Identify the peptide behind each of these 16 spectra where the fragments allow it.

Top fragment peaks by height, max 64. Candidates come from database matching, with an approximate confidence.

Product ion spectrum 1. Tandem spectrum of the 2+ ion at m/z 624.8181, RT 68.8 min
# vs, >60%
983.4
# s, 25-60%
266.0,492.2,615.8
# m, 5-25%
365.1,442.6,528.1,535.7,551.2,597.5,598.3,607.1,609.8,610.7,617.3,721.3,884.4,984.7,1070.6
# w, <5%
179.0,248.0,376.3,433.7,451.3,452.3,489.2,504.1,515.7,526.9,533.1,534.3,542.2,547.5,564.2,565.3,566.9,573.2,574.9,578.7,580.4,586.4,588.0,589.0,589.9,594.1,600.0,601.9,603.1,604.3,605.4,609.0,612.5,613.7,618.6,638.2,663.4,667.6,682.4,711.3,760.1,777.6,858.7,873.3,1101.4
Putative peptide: [TMTpro]-AIMTYVSC[Carbamidomethyl]
Probability: 99%
Formula: C48[13C]7H90N10[15N]2O16S2
Backbone bonds with an ion: 6 of 7
Order not shown by the fragments: M3-T4
Peak annotations: 179.0 is y1 | 248.0 is y2-18 | 266.0 is y2 | 365.1 is y3 | 489.2 is b2 | 528.1 is y4 | 615.8 is precursor-18^2 | 721.3 is b4 | 760.1 is y6 | 873.3 is y7 | 884.4 is b5 | 983.4 is b6 | 1070.6 is b7

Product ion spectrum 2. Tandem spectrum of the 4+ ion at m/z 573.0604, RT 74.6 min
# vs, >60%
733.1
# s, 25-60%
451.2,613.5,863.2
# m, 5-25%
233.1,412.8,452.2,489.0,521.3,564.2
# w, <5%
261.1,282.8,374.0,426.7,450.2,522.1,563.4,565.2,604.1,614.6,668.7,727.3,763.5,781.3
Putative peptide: [TMTpro]-AFEEAAEHFQPYIK[TMTpro] with an M+1 precursor
Probability: 90%
Formula: C95[13C]14H160N20[15N]4O29
Backbone bonds with an ion: 3 of 13
Species: Homo sapiens
Order not shown by the fragments: A1-Q10, P11-Y12
Peak annotations: 282.8 is y2^2 | 412.8 is y4^2 or y7^3 | 451.2 is y1 | 452.2 is y1 13C | 564.2 is y2 | 565.2 is y2 13C | 733.1 is b10^2 | 863.2 is b12^2

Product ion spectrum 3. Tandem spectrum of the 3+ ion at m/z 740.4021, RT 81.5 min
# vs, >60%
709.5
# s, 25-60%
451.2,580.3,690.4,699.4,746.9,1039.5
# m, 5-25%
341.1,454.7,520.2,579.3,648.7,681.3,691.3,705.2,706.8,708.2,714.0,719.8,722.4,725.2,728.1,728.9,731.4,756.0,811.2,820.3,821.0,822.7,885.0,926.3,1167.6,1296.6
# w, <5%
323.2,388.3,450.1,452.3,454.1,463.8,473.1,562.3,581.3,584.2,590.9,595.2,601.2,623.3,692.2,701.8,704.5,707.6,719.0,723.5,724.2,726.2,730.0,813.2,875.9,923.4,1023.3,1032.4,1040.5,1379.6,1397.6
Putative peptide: [TMTpro]-EEYSLIQETIEEK[TMTpro]
Probability: 99%
Formula: C86[13C]14H161N17[15N]4O34
Backbone bonds with an ion: 8 of 12
Species: Homo sapiens
Order not shown by the fragments: E1-L5
Peak annotations: 451.2 is y1 | 452.3 is y1 13C | 520.2 is b6^2 | 562.3 is y2-18 | 580.3 is y2 | 581.3 is y2 13C | 584.2 is b7^2 | 590.9 is y7^2 | 648.7 is b8^2 | 690.4 is b9-18^2 | 699.4 is b9^2 | 708.2 is b3-18 | 709.5 is y3 | 746.9 is b10-18^2 | 756.0 is b10^2 | 820.3 is b11^2 | 875.9 is b12-18^2 | 923.4 is y5 | 926.3 is b5 | 1039.5 is b6 | 1040.5 is b6 13C | 1167.6 is b7 | 1296.6 is b8 | 1397.6 is b9

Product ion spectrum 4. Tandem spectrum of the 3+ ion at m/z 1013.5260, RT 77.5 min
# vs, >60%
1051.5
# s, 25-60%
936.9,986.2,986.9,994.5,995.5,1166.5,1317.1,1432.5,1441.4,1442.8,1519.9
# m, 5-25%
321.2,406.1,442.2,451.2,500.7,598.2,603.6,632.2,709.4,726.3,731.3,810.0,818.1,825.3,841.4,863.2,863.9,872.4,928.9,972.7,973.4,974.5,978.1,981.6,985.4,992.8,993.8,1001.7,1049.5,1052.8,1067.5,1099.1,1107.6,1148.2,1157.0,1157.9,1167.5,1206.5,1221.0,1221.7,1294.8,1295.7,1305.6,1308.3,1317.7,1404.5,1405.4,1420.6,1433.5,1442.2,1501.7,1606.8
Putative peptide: no reliable match

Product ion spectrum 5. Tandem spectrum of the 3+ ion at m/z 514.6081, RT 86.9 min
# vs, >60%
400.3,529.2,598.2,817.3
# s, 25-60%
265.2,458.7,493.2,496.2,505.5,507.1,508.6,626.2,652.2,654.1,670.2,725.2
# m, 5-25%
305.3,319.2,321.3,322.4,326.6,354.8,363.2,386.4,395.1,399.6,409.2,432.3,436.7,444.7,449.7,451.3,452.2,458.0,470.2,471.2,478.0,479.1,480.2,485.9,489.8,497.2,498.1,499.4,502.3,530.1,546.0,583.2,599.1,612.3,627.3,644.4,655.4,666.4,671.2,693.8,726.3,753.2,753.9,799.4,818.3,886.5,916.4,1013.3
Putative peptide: [TMTpro]-FMSFVN[Ammonia-loss]PLSGR
Probability: 75%
Peak annotations: 265.2 is y5^2 | 319.2 is y3 | 363.2 is y7^2 | 432.3 is y4 | 436.7 is y8^2 | 449.7 is b5-18^2 | 458.7 is b5^2 | 480.2 is y9^2 | 507.1 is b6^2 | 508.6 is precursor-18^3 | 529.2 is y5 | 530.1 is y5 13C | 546.0 is y10^2 | 583.2 is b2 | 612.3 is b8^2 | 626.2 is y6 | 627.3 is y6 13C | 652.2 is b3-18 | 670.2 is b3 | 671.2 is b3 13C | 725.2 is y7 | 726.3 is y7 13C | 799.4 is b4-18 | 817.3 is b4 | 818.3 is b4 13C | 916.4 is b5 | 1013.3 is b6

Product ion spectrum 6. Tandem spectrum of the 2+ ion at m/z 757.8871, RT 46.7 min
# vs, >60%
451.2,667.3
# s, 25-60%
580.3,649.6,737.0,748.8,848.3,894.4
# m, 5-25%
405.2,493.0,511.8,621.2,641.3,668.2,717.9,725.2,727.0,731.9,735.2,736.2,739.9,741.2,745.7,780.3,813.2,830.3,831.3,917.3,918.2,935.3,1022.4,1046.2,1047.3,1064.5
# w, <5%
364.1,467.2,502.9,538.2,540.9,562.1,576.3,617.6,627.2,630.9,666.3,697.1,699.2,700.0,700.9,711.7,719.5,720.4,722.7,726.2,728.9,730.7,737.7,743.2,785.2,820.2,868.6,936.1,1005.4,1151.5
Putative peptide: SEFEQNLSEK[TMTpro]
Probability: 99%
Formula: C59[13C]7H104N14[15N]2O24
Backbone bonds with an ion: 8 of 9
Species: Homo sapiens
Order not shown by the fragments: S1-E2
Peak annotations: 364.1 is b3 | 451.2 is y1 | 493.0 is b4 | 511.8 is y6^2 | 576.3 is y7^2 | 580.3 is y2 | 621.2 is b5 | 649.6 is y8^2 | 667.3 is y3 | 668.2 is y3 13C | 735.2 is b6 | 748.8 is precursor-18^2 | 780.3 is y4 | 830.3 is b7-18 | 831.3 is b7-17 | 848.3 is b7 | 894.4 is y5 | 917.3 is b8-18 | 918.2 is b8-17 | 935.3 is b8 | 936.1 is b8 13C | 1005.4 is y6-17 | 1022.4 is y6 | 1151.5 is y7

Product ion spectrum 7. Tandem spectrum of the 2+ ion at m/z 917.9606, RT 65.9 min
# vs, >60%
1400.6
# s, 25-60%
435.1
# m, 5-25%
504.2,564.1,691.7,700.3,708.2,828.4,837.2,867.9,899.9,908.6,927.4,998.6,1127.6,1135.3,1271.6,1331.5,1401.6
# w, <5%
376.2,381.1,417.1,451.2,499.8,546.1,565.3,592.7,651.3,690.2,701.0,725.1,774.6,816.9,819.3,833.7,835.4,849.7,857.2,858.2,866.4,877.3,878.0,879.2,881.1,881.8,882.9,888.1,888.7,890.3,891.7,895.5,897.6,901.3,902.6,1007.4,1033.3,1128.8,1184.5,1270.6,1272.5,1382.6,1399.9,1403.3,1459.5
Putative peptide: [TMTpro]-AQPVQVAEGSEPDGF
Probability: 99%
Formula: C74[13C]7H124N18[15N]2O28
Backbone bonds with an ion: 10 of 14
Species: Homo sapiens
Order not shown by the fragments: P3-V4, P12-F15
Peak annotations: 376.2 is b1 | 417.1 is y4-18 | 435.1 is y4 | 504.2 is b2 | 546.1 is y5-18 | 564.1 is y5 | 565.3 is y5 13C | 690.2 is y7-18 | 700.3 is b4 | 708.2 is y7 | 819.3 is y8-18 | 828.4 is b5 | 837.2 is y8 | 890.3 is y9-18 | 908.6 is precursor-18^2 | 927.4 is b6 | 998.6 is b7 | 1007.4 is y10 | 1127.6 is b8 | 1128.8 is b8 13C | 1135.3 is y11 | 1184.5 is b9 | 1271.6 is b10 | 1272.5 is b10 13C | 1331.5 is y13 | 1382.6 is b11-18 | 1400.6 is b11 | 1401.6 is b11 13C | 1459.5 is y14

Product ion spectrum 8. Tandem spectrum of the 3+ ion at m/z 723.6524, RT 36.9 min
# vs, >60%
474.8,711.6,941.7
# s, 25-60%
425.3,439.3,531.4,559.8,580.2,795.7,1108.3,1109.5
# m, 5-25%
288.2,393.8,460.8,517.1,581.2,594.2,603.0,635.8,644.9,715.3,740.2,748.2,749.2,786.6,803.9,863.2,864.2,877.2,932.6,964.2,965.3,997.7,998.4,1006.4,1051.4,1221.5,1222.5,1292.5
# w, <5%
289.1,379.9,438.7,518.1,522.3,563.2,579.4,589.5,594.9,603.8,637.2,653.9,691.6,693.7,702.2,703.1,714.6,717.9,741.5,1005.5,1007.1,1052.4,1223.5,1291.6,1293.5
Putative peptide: [TMTpro]-C[Carbamidomethyl]DC[Carbamidomethyl]HALGSTN[Deamidated]GQC[Carbamidomethyl]DIR
Probability: 98%
Formula: C78[13C]7H138N26[15N]2O32S3
Backbone bonds with an ion: 11 of 15
Species: Homo sapiens
Order not shown by the fragments: C1-D2, G11-Q12, C13-D14, I15-R16
Peak annotations: 288.2 is y2 | 439.3 is b4^2 | 474.8 is b5^2 | 531.4 is b6^2 | 559.8 is b7^2 | 563.2 is y4 | 580.2 is b2 | 581.2 is b2 13C | 594.2 is b8-18^2 | 653.9 is b9^2 | 711.6 is b10^2 | 715.3 is y13^2 | 740.2 is b3 | 748.2 is y6 | 749.2 is y6 13C | 795.7 is y14^2 | 803.9 is b12^2 | 863.2 is y7 | 877.2 is b4 | 932.6 is b14-18^2 | 941.7 is b14^2 | 964.2 is y8 | 965.3 is y8 13C | 1051.4 is y9 | 1052.4 is y9 13C | 1108.3 is y10 | 1221.5 is y11 | 1222.5 is y11 13C | 1292.5 is y12 | 1293.5 is y12 13C

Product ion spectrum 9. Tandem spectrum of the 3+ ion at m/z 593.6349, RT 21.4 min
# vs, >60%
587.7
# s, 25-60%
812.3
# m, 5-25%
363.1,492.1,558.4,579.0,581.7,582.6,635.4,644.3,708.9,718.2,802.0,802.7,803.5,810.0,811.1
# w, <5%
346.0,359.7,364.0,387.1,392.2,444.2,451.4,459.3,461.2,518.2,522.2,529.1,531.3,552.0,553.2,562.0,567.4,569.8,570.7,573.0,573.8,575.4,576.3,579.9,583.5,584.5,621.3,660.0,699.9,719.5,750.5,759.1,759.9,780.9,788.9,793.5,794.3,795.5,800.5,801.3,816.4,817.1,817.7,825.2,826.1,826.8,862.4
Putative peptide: unassigned

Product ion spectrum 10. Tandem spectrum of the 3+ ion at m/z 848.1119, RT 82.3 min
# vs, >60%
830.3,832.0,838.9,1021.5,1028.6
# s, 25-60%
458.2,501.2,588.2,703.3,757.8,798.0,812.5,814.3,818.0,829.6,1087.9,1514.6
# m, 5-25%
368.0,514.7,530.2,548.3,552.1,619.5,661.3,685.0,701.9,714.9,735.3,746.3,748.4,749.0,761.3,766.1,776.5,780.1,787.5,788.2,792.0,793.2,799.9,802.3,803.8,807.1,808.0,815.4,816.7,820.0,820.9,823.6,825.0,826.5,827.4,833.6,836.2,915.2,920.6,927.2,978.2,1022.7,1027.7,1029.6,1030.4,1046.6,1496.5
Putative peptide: [TMTpro]-PGIDK[Succinyl]LPIEETLEDSPQTR
Probability: 85%
Formula: C104[13C]7H181N25[15N]2O40
Backbone bonds with an ion: 7 of 18
Species: Homo sapiens
Order not shown by the fragments: P1-K5, P7-E10, L12-E13, P16-R19
Peak annotations: 458.2 is b5^2 | 501.2 is y4 | 514.7 is b6^2 or y9-18^2 | 588.2 is y5 or y10^2 | 703.3 is y6 | 749.0 is b10^2 or y13-18^2 | 757.8 is y13^2 | 799.9 is b11^2 | 814.3 is y7-18 or y14^2 | 920.6 is b13^2 | 978.2 is b14^2 | 1021.5 is b15^2 | 1028.6 is b6 | 1029.6 is b6 13C | 1046.6 is y9 | 1514.6 is y13

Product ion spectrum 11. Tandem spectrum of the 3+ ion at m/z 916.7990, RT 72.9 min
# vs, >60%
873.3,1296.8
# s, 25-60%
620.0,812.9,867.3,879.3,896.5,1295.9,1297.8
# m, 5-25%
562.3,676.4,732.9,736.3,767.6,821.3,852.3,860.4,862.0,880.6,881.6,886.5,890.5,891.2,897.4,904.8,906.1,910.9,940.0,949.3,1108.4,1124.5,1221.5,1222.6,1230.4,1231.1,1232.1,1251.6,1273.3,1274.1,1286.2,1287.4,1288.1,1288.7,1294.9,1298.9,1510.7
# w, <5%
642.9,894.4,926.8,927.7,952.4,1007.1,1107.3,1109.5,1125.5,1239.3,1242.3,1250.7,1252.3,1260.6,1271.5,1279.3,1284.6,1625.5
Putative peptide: [TMTpro]-GFLTERDDILC[Carbamidomethyl]P[Oxidation]DC[Carbamidomethyl]GK[TMTpro]DI
Probability: 75%
Peak annotations: 562.3 is b7^2 | 620.0 is b8^2 | 642.9 is y8^2 | 676.4 is b9^2 | 732.9 is b10^2 | 736.3 is y4 | 812.9 is b11^2 | 852.3 is b5 | 873.3 is b17^3 | 879.3 is y5-17 | 896.5 is y5 | 897.4 is y5 13C | 910.9 is precursor-18^3 | 926.8 is b13^2 | 1007.1 is b14^2 | 1124.5 is y7 | 1125.5 is y7 13C | 1221.5 is b8-17 | 1222.6 is b8-17 13C | 1251.6 is b16^2 | 1284.6 is y8 | 1510.7 is y10

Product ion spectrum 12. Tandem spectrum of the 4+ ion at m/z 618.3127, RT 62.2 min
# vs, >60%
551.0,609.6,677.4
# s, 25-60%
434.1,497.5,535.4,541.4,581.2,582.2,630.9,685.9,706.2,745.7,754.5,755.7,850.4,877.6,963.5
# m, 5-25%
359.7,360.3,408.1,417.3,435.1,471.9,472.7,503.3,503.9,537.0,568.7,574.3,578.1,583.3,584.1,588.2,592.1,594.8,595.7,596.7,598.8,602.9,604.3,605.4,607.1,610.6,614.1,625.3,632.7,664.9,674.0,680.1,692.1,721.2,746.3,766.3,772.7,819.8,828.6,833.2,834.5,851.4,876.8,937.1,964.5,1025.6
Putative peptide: [TMTpro]-VTSEELHYFVQN[Deamidated]HFTSAR
Probability: 80%
Other contenders: [TMTpro]-VTSEELHYFVQ[Deamidated]NHFTSAR 10%
The fragments leave the site open.
Species: Homo sapiens
Peak annotations, taking the likeliest candidate: 359.7 is y6^2 | 434.1 is y4 | 435.1 is y4 13C | 551.0 is b7^2 | 574.3 is b3-18 | 581.2 is y5 | 584.1 is y14^3 | 604.3 is y10^2 | 614.1 is precursor-18^4 | 630.9 is b13^3 | 685.9 is y11^2 | 706.2 is b9^2 | 754.5 is y12^2 | 755.7 is b10^2 | 833.2 is y7 | 850.4 is b5 | 851.4 is b5 13C | 876.8 is b12^2 | 963.5 is b6 | 964.5 is b6 13C

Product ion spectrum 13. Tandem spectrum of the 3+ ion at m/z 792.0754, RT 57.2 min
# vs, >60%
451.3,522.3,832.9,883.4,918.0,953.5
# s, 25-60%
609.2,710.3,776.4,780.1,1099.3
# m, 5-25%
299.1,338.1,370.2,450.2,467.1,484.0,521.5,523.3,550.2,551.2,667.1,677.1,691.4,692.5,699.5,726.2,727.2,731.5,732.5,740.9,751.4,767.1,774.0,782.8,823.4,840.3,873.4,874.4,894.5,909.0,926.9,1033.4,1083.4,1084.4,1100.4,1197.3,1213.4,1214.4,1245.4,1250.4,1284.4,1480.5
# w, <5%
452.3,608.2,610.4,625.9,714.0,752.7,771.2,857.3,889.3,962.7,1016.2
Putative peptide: [TMTpro]-DSQEEEK[Succinyl]TEALTSAK[TMTpro]
Probability: 75%
Peak annotations: 451.3 is y1 | 452.3 is y1 13C | 522.3 is y2 | 523.3 is y2 13C | 609.2 is y3 | 610.4 is y3 13C | 625.9 is b7^2 | 710.3 is y4 | 740.9 is b9^2 | 776.4 is b10^2 | 823.4 is y5 | 832.9 is b11^2 | 874.4 is b12-18^2 | 883.4 is b12^2 | 894.5 is y6 | 918.0 is b13-18^2 | 926.9 is b13^2 | 953.5 is b14-18^2 | 1250.4 is b7 | 1480.5 is b9

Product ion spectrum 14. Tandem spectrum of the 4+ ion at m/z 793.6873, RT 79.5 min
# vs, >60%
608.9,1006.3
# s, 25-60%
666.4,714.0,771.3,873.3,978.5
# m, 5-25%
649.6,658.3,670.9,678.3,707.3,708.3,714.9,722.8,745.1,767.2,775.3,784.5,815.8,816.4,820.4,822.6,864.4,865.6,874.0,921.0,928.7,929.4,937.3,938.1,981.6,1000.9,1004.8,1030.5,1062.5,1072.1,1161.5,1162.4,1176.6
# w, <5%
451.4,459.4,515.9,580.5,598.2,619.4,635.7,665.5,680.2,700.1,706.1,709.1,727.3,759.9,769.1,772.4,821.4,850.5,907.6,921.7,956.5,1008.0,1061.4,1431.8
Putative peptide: [TMTpro]-SVSELPIMHQDWLN[Deamidated]GK[TMTpro]EFK[TMTpro]
Probability: 99%
Formula: C126[13C]21H230N28[15N]6O40S
Backbone bonds with an ion: 13 of 18
Order not shown by the fragments: S1-E4, P6-I7, G15-K16
Peak annotations: 451.4 is y1 | 598.2 is y2 | 608.9 is y5^2 | 649.6 is b9^2 | 666.4 is y6^2 | 707.3 is b4 | 708.3 is b4 13C | 714.0 is b10^2 | 722.8 is y7^2 | 727.3 is y3 | 771.3 is b11^2 | 815.8 is b16^3 or y8^2 | 820.4 is b5 | 821.4 is b5 13C | 822.6 is y15^3 | 864.4 is b12^2 or y9-18^2 | 873.3 is y9^2 | 921.0 is b13^2 | 937.3 is y10^2 | 978.5 is b14^2 | 1006.3 is y11^2 | 1030.5 is b7 | 1161.5 is b8 | 1162.4 is b8 13C | 1176.6 is y14^2

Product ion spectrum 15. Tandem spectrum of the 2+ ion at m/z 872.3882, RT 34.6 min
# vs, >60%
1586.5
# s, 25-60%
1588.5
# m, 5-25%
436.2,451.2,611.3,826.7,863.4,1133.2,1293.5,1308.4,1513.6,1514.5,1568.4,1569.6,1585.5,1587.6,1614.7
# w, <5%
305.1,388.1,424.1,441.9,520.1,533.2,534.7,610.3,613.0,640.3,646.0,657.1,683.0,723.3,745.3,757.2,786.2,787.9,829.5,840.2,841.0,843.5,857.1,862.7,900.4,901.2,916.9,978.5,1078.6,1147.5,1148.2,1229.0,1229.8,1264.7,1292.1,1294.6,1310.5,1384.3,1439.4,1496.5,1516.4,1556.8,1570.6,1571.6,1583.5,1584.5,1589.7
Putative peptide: [TMTpro]-MC[Carbamidomethyl]SC[Carbamidomethyl]C[Carbamidomethyl]EC[Carbamidomethyl]K[TMTpro] with an M+1 precursor
Probability: 80%
Peak annotations: 436.2 is b1 | 451.2 is y1 | 611.3 is y2

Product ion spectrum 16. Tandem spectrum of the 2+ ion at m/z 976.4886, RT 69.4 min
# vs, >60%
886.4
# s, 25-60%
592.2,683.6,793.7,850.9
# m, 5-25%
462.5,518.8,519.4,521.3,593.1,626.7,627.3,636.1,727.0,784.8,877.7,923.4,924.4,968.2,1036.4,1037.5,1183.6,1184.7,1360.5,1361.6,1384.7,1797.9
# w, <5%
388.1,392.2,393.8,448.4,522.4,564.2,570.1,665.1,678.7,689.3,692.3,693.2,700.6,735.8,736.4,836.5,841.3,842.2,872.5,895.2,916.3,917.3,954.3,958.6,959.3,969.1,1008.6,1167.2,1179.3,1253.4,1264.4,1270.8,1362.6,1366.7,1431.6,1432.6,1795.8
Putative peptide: [TMTpro]-SEAPPHIFSISDNAY
Probability: 99%
Formula: C82[13C]7H131N19[15N]2O28
Backbone bonds with an ion: 11 of 14
Order not shown by the fragments: P5-H6, I10-D12
Peak annotations: 392.2 is b1 | 518.8 is b7^2 | 521.3 is b2 | 522.4 is b2 13C | 564.2 is a3 | 592.2 is b3 | 593.1 is b3 13C | 636.1 is b9^2 | 689.3 is b4 | 793.7 is b12^2 | 850.9 is b13^2 | 886.4 is b14^2 | 916.3 is y8 | 923.4 is b6 | 968.2 is precursor-17^2 | 1008.6 is a7 | 1036.4 is b7 | 1183.6 is b8 | 1360.5 is y12 | 1366.7 is b10-17 | 1431.6 is y13

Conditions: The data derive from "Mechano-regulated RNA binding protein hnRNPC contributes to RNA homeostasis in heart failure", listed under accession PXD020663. Sampled organism(s): Homo sapiens. The study asks how extracellular matrix remodelling in heart failure changes the RNA-binding protein hnRNPC, its localisation to the sarcomeric Z-disk, and alternative splicing. The proteomics part uses hnRNPC immunoprecipitation and TMT-labelled quantitative proteomics. FASP tryptic digestion, TMTpro 16-plex or TMT 10-plex labelling, basic reversed-phase prefractionation into 10 concatenated fractions, nanoLC on C18 Orbitrap Fusion Lumos, data-dependent SPS-MS3 reporter quantitation. The proteins underwent trypsin digestion. Precursors were fragmented using CID; instrument: Orbitrap Fusion Lumos. Low-resolution MS/MS; allow 0.5 m/z on fragment masses.